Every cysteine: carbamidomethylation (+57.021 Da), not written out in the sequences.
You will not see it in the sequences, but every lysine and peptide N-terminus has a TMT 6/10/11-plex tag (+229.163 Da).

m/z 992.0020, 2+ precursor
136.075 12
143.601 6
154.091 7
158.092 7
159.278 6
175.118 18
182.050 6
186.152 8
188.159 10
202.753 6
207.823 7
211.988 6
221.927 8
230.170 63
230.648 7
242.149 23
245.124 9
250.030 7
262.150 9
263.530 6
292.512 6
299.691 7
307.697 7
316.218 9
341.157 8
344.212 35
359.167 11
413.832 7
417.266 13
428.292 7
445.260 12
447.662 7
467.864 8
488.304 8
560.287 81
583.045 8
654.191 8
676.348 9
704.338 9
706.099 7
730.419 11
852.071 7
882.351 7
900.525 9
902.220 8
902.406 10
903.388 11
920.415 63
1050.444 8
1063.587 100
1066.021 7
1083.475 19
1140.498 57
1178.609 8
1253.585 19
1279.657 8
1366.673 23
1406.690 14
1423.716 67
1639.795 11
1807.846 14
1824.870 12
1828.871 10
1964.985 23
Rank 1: NTDGSTDYGILQINSR - confident, 99%
Modified residues: only the fixed ones
Chemical formula: C80[13C]4H136N23[15N]O31
Theoretical neutral mass: 1981.9908 Da
Bond coverage: 12 of 15
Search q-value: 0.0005
Taxon: Gallus gallus
Neutral mass: 1981.989 Da
Residues the ladder does not order: G4-S5, Q12-N14
Marked peaks:
136.075 12 Imm-Y
143.601 6 unassigned
154.091 7 unassigned
158.092 7 y1-17
159.278 6 unassigned
175.118 18 y1
182.050 6 unassigned
186.152 8 unassigned
188.159 10 unassigned
202.753 6 unassigned
207.823 7 unassigned
211.988 6 unassigned
221.927 8 unassigned
230.170 63 intact tag
230.648 7 unassigned
242.149 23 int. LQ
245.124 9 y2-17
250.030 7 unassigned
262.150 9 y2
263.530 6 unassigned
292.512 6 unassigned
299.691 7 unassigned
307.697 7 unassigned
316.218 9 a1
341.157 8 unassigned
344.212 35 b1
359.167 11 y3-17
413.832 7 unassigned
417.266 13 a2
428.292 7 unassigned
445.260 12 b2
447.662 7 unassigned
467.864 8 unassigned
488.304 8 unassigned
560.287 81 b3
583.045 8 unassigned
654.191 8 unassigned
676.348 9 a5
704.338 9 b5
706.099 7 unassigned
730.419 11 y6
852.071 7 unassigned
882.351 7 unassigned
900.525 9 y8
902.220 8 unassigned
902.406 10 b7-18
903.388 11 b7-17
920.415 63 b7
1050.444 8 unassigned
1063.587 100 y9
1066.021 7 unassigned
1083.475 19 b8
1140.498 57 b9
1178.609 8 y10
1253.585 19 b10
1279.657 8 y11
1366.673 23 b11
1406.690 14 y13-17
1423.716 67 y13
1639.795 11 y15
1807.846 14 unassigned
1824.870 12 unassigned
1828.871 10 unassigned
1964.985 23 unassigned

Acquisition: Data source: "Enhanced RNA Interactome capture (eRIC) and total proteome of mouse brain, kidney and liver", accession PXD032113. Organism(s): Mus musculus. Sample conditions: strain: C57BL/6J; genotype: wild type. Digestion: trypsin. Measurements were performed with Orbitrap Fusion Lumos as the instrument.